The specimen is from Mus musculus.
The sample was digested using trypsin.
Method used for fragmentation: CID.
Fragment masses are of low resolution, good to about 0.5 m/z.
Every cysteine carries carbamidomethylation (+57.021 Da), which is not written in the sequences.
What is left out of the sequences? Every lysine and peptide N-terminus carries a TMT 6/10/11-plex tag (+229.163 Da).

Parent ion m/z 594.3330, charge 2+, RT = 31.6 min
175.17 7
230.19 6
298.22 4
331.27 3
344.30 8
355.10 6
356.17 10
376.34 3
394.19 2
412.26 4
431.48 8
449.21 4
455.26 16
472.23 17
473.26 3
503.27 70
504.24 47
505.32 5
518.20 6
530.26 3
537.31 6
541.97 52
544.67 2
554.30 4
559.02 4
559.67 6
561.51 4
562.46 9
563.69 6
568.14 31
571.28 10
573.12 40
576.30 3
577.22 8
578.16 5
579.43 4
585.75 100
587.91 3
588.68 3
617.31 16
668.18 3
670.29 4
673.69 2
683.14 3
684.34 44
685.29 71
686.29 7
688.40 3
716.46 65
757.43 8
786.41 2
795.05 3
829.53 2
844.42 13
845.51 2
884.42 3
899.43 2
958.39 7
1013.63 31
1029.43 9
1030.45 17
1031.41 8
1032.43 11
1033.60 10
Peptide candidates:
* NSSVVPAER - confident, 99%
Mods: only the fixed ones | Monoisotopic mass: 1186.6509 Da | Precursor error: +0.5 ppm | Intensity explained: 36% | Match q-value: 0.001 | Stretches of unproven order: P6-A7
Interpreted peaks: y1 = 175.17 | b1 = 344.30 | y4-NH3 = 455.26 | y4 = 472.23 | y4+i = 473.26 | b3 = 518.20 | y5-NH3 = 554.30 | y5 = 571.28 | prec-H2O^2 = 585.75 | b4 = 617.31 | a5 = 688.40 | b5 = 716.46 | y7 = 757.43 | y8 = 844.42 | y8+i = 845.51 | b7 = 884.42 | b8 = 1013.63